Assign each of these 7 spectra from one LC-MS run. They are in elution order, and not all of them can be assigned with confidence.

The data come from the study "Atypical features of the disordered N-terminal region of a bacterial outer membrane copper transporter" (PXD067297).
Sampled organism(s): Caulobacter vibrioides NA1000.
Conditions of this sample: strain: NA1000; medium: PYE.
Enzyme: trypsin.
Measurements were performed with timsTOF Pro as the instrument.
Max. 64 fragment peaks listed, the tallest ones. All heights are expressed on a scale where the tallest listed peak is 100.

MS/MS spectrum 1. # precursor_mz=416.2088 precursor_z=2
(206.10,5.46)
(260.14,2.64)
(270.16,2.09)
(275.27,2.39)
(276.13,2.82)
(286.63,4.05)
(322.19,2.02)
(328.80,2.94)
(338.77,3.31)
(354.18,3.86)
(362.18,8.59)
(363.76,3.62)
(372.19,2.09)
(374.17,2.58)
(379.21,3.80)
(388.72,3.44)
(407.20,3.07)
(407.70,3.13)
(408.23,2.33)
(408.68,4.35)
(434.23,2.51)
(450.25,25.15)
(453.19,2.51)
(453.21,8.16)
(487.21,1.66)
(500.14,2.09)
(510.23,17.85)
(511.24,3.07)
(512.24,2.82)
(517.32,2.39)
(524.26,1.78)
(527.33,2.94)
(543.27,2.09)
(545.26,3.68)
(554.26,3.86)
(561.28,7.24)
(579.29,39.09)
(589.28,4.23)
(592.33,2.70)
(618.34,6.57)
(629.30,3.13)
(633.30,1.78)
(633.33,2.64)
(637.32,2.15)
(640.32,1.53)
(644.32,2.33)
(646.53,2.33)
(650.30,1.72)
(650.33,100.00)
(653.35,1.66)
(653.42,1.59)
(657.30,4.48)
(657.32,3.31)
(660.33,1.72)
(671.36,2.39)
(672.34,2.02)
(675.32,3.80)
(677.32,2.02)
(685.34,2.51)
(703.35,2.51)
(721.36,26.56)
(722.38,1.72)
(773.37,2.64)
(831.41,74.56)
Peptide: none found

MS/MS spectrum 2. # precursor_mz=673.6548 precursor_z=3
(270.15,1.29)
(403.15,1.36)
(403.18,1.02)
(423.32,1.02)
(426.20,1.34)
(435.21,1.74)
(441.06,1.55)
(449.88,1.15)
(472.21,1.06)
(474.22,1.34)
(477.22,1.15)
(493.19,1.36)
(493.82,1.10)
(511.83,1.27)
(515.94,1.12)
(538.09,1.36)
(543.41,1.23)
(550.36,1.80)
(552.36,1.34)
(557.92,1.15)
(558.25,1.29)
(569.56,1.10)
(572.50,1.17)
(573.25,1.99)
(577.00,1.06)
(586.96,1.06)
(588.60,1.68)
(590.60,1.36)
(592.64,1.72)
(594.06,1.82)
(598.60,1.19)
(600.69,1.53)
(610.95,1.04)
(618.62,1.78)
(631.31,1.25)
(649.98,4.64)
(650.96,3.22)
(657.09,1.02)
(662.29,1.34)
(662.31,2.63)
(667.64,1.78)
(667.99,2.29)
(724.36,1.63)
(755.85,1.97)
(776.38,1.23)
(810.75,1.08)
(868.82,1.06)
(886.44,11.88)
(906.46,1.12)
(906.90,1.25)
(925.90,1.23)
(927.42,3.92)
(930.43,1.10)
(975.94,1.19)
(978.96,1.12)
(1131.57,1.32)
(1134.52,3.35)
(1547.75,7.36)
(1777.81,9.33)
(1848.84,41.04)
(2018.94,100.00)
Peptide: AVADDTVSMKDPQK(cam)DADR (30%)
Peaks accounted for:
(270.15,1.29) none
(403.15,1.36) none
(403.18,1.02) DTVS internal
(423.32,1.02) none
(426.20,1.34) none
(435.21,1.74) y7-17^2
(441.06,1.55) none
(449.88,1.15) none
(472.21,1.06) b5
(474.22,1.34) none
(477.22,1.15) none
(493.19,1.36) none
(493.82,1.10) none
(511.83,1.27) none
(515.94,1.12) none
(538.09,1.36) none
(543.41,1.23) none
(550.36,1.80) none
(552.36,1.34) none
(557.92,1.15) none
(558.25,1.29) none
(569.56,1.10) none
(572.50,1.17) none
(573.25,1.99) b6
(577.00,1.06) none
(586.96,1.06) none
(588.60,1.68) none
(590.60,1.36) none
(592.64,1.72) none
(594.06,1.82) none
(598.60,1.19) none
(600.69,1.53) none
(610.95,1.04) none
(618.62,1.78) none
(631.31,1.25) none
(649.98,4.64) y17^3
(650.96,3.22) none
(657.09,1.02) none
(662.29,1.34) none
(662.31,2.63) none
(667.64,1.78) none
(667.99,2.29) none
(724.36,1.63) none
(755.85,1.97) none
(776.38,1.23) none
(810.75,1.08) none
(868.82,1.06) none
(886.44,11.88) y7
(906.46,1.12) none
(906.90,1.25) none
(925.90,1.23) none
(927.42,3.92) none
(930.43,1.10) none
(975.94,1.19) none
(978.96,1.12) none
(1131.57,1.32) none
(1134.52,3.35) none
(1547.75,7.36) y13
(1777.81,9.33) y15
(1848.84,41.04) y16
(2018.94,100.00) precursor

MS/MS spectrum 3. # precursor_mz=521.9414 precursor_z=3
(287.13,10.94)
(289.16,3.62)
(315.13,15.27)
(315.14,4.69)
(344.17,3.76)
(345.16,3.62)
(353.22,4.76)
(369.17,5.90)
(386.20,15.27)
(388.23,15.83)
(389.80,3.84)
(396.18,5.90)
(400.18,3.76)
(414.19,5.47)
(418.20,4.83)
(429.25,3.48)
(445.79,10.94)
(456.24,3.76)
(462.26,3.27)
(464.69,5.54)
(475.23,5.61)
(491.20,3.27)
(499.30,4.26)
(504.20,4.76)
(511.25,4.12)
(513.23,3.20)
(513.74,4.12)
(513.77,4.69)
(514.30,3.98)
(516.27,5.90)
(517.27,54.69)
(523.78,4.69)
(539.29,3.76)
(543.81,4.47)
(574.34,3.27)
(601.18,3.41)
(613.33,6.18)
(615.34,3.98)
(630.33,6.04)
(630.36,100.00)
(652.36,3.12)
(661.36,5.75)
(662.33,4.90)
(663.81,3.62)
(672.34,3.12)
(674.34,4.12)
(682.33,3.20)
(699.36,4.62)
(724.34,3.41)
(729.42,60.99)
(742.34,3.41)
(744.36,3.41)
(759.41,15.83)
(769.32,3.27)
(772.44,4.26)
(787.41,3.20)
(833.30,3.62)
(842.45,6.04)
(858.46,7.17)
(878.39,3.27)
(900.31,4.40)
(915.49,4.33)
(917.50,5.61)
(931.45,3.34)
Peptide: TGMASRTVEIVNER with an M+1 precursor (55%)
Peaks accounted for:
(287.13,10.94) y2-17
(289.16,3.62) none
(315.13,15.27) none
(315.14,4.69) none
(344.17,3.76) b7-18^2
(345.16,3.62) none
(353.22,4.76) none
(369.17,5.90) none
(386.20,15.27) none
(388.23,15.83) none
(389.80,3.84) none
(396.18,5.90) none
(400.18,3.76) none
(414.19,5.47) none
(418.20,4.83) y3
(429.25,3.48) none
(445.79,10.94) none
(456.24,3.76) EIVN internal
(462.26,3.27) none
(464.69,5.54) none
(475.23,5.61) none
(491.20,3.27) none
(499.30,4.26) none
(504.20,4.76) none
(511.25,4.12) none
(513.23,3.20) none
(513.74,4.12) none
(513.77,4.69) none
(514.30,3.98) none
(516.27,5.90) none
(517.27,54.69) y4
(523.78,4.69) none
(539.29,3.76) none
(543.81,4.47) none
(574.34,3.27) none
(601.18,3.41) none
(613.33,6.18) y5-17
(615.34,3.98) none
(630.33,6.04) b12^2
(630.36,100.00) y5
(652.36,3.12) none
(661.36,5.75) none
(662.33,4.90) none
(663.81,3.62) none
(672.34,3.12) none
(674.34,4.12) none
(682.33,3.20) none
(699.36,4.62) none
(724.34,3.41) none
(729.42,60.99) none
(742.34,3.41) none
(744.36,3.41) none
(759.41,15.83) y6
(769.32,3.27) none
(772.44,4.26) none
(787.41,3.20) none
(833.30,3.62) none
(842.45,6.04) none
(858.46,7.17) y7
(878.39,3.27) none
(900.31,4.40) none
(915.49,4.33) none
(917.50,5.61) none
(931.45,3.34) none

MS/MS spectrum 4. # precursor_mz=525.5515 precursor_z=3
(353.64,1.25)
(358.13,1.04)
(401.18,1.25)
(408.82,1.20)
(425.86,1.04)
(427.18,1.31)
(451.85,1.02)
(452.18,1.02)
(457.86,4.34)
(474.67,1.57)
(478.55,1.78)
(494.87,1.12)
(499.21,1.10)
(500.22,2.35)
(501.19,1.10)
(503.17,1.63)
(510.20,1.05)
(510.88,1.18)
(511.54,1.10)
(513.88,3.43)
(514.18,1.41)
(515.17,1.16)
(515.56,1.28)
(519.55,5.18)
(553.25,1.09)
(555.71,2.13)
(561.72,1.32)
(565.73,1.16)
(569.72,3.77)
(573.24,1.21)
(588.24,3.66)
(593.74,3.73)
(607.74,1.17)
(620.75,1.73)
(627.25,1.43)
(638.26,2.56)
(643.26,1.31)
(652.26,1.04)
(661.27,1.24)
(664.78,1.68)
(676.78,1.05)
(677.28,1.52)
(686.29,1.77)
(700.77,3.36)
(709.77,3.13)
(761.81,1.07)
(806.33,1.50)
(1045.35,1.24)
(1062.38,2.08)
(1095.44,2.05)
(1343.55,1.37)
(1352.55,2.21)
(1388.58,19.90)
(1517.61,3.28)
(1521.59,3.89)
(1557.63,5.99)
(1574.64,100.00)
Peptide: GENVINSQFEEDR plus a calcium ion in place of two protons (+37.947 Da), site not determined (40%)
Peaks accounted for:
(353.64,1.25) none
(358.13,1.04) y5-18^2
(401.18,1.25) y3-18
(408.82,1.20) none
(425.86,1.04) none
(427.18,1.31) none
(451.85,1.02) none
(452.18,1.02) none
(457.86,4.34) none
(474.67,1.57) y7^2
(478.55,1.78) none
(494.87,1.12) none
(499.21,1.10) none
(500.22,2.35) none
(501.19,1.10) none
(503.17,1.63) none
(510.20,1.05) none
(510.88,1.18) none
(511.54,1.10) none
(513.88,3.43) none
(514.18,1.41) none
(515.17,1.16) none
(515.56,1.28) none
(519.55,5.18) precursor-18^3
(553.25,1.09) none
(555.71,2.13) none
(561.72,1.32) none
(565.73,1.16) none
(569.72,3.77) none
(573.24,1.21) none
(588.24,3.66) y9^2
(593.74,3.73) none
(607.74,1.17) none
(620.75,1.73) none
(627.25,1.43) none
(638.26,2.56) none
(643.26,1.31) none
(652.26,1.04) none
(661.27,1.24) none
(664.78,1.68) none
(676.78,1.05) none
(677.28,1.52) none
(686.29,1.77) y11-17^2
(700.77,3.36) none
(709.77,3.13) none
(761.81,1.07) none
(806.33,1.50) none
(1045.35,1.24) y8-17
(1062.38,2.08) y8
(1095.44,2.05) none
(1343.55,1.37) none
(1352.55,2.21) none
(1388.58,19.90) y11
(1517.61,3.28) y12
(1521.59,3.89) none
(1557.63,5.99) none
(1574.64,100.00) precursor

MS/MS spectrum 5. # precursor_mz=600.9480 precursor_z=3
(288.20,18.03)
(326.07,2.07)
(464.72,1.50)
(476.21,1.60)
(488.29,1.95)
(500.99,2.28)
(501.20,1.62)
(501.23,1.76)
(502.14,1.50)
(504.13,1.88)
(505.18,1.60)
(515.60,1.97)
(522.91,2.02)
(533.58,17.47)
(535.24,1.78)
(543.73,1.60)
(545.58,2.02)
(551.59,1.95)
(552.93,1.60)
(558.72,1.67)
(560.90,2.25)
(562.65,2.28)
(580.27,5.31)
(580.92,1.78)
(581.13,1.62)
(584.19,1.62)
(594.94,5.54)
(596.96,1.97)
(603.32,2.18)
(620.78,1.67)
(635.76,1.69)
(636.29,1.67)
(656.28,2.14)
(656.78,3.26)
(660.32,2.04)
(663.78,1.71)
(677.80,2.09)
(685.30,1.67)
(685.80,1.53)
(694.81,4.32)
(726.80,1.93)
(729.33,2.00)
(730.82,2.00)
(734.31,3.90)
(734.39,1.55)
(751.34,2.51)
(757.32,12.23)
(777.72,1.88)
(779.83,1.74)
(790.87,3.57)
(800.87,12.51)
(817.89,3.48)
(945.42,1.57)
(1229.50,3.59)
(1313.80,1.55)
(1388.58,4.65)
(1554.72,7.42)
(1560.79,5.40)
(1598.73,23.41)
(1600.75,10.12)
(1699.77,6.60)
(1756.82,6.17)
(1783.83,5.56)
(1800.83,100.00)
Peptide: TTPIATSTATGTAADDIR with a calcium ion in place of two protons (+37.947 Da) (unlocalised) (25%)
Peaks accounted for:
(288.20,18.03) y2
(326.07,2.07) none
(464.72,1.50) none
(476.21,1.60) none
(488.29,1.95) none
(500.99,2.28) none
(501.20,1.62) none
(501.23,1.76) none
(502.14,1.50) none
(504.13,1.88) none
(505.18,1.60) none
(515.60,1.97) none
(522.91,2.02) none
(533.58,17.47) y16^3
(535.24,1.78) none
(543.73,1.60) none
(545.58,2.02) none
(551.59,1.95) none
(552.93,1.60) none
(558.72,1.67) none
(560.90,2.25) none
(562.65,2.28) none
(580.27,5.31) none
(580.92,1.78) none
(581.13,1.62) none
(584.19,1.62) none
(594.94,5.54) precursor-18^3
(596.96,1.97) none
(603.32,2.18) none
(620.78,1.67) none
(635.76,1.69) none
(636.29,1.67) none
(656.28,2.14) none
(656.78,3.26) none
(660.32,2.04) none
(663.78,1.71) none
(677.80,2.09) none
(685.30,1.67) none
(685.80,1.53) y14-18^2
(694.81,4.32) y14^2
(726.80,1.93) none
(729.33,2.00) none
(730.82,2.00) none
(734.31,3.90) none
(734.39,1.55) none
(751.34,2.51) y15^2
(757.32,12.23) none
(777.72,1.88) none
(779.83,1.74) none
(790.87,3.57) y16-18^2
(800.87,12.51) none
(817.89,3.48) none
(945.42,1.57) none
(1229.50,3.59) none
(1313.80,1.55) none
(1388.58,4.65) y14
(1554.72,7.42) none
(1560.79,5.40) none
(1598.73,23.41) y16
(1600.75,10.12) none
(1699.77,6.60) y17
(1756.82,6.17) none
(1783.83,5.56) none
(1800.83,100.00) precursor

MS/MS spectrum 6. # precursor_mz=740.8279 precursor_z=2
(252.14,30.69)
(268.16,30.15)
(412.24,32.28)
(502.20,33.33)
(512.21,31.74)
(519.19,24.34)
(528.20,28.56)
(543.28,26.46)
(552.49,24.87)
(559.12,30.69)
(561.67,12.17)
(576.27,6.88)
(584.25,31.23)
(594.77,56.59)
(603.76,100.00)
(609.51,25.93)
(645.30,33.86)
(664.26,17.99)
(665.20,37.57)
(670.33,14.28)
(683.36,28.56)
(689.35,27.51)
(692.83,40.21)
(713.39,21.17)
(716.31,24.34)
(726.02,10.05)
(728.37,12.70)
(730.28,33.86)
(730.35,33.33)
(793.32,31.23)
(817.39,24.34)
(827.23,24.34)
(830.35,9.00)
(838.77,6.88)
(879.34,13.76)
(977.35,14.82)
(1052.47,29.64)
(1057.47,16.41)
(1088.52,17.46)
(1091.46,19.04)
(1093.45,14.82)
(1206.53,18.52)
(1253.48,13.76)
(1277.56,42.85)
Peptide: NYDGDVQSDIVAQG (80%)
Peaks accounted for:
(252.14,30.69) none
(268.16,30.15) none
(412.24,32.28) none
(502.20,33.33) none
(512.21,31.74) none
(519.19,24.34) none
(528.20,28.56) none
(543.28,26.46) none
(552.49,24.87) none
(559.12,30.69) none
(561.67,12.17) none
(576.27,6.88) none
(584.25,31.23) none
(594.77,56.59) none
(603.76,100.00) none
(609.51,25.93) none
(645.30,33.86) none
(664.26,17.99) b6
(665.20,37.57) none
(670.33,14.28) none
(683.36,28.56) none
(689.35,27.51) y7
(692.83,40.21) none
(713.39,21.17) none
(716.31,24.34) none
(726.02,10.05) none
(728.37,12.70) none
(730.28,33.86) none
(730.35,33.33) none
(793.32,31.23) none
(817.39,24.34) y8
(827.23,24.34) none
(830.35,9.00) none
(838.77,6.88) none
(879.34,13.76) b8
(977.35,14.82) b9-17
(1052.47,29.64) none
(1057.47,16.41) none
(1088.52,17.46) y11
(1091.46,19.04) none
(1093.45,14.82) none
(1206.53,18.52) b11
(1253.48,13.76) none
(1277.56,42.85) b12

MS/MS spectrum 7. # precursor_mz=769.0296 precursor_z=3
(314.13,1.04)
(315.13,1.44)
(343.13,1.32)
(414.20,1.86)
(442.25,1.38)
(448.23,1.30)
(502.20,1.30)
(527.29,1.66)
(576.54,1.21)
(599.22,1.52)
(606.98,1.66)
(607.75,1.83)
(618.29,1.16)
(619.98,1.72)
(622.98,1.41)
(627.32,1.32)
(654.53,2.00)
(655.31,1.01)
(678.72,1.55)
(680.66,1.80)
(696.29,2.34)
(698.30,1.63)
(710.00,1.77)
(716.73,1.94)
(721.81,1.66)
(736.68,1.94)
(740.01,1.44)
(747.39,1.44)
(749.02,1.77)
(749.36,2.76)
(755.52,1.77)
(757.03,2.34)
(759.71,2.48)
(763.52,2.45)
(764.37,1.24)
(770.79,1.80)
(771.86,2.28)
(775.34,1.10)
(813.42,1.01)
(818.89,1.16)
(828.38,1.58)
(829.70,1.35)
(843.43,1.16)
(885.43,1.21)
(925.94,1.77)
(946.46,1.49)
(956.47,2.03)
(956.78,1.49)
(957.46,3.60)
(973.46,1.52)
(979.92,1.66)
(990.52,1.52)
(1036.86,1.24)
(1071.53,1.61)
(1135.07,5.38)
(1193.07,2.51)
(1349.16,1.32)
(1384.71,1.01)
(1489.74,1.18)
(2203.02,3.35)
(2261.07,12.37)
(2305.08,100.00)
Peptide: VENALDKDYQTILNYGTPGR plus a calcium ion in place of two protons (+37.947 Da), site not determined (40%)
Peaks accounted for:
(314.13,1.04) none
(315.13,1.44) none
(343.13,1.32) none
(414.20,1.86) b4
(442.25,1.38) none
(448.23,1.30) none
(502.20,1.30) none
(527.29,1.66) b5
(576.54,1.21) none
(599.22,1.52) none
(606.98,1.66) none
(607.75,1.83) b10^2
(618.29,1.16) none
(619.98,1.72) none
(622.98,1.41) none
(627.32,1.32) none
(654.53,2.00) none
(655.31,1.01) none
(678.72,1.55) none
(680.66,1.80) none
(696.29,2.34) none
(698.30,1.63) none
(710.00,1.77) none
(716.73,1.94) none
(721.81,1.66) none
(736.68,1.94) none
(740.01,1.44) none
(747.39,1.44) none
(749.02,1.77) none
(749.36,2.76) y13^2
(755.52,1.77) none
(757.03,2.34) none
(759.71,2.48) none
(763.52,2.45) none
(764.37,1.24) y7
(770.79,1.80) none
(771.86,2.28) none
(775.34,1.10) none
(813.42,1.01) y14^2
(818.89,1.16) none
(828.38,1.58) b14^2
(829.70,1.35) none
(843.43,1.16) none
(885.43,1.21) none
(925.94,1.77) none
(946.46,1.49) y16^2
(956.47,2.03) none
(956.78,1.49) none
(957.46,3.60) none
(973.46,1.52) y17-17^2
(979.92,1.66) none
(990.52,1.52) y9
(1036.86,1.24) none
(1071.53,1.61) none
(1135.07,5.38) none
(1193.07,2.51) none
(1349.16,1.32) none
(1384.71,1.01) none
(1489.74,1.18) none
(2203.02,3.35) none
(2261.07,12.37) none
(2305.08,100.00) precursor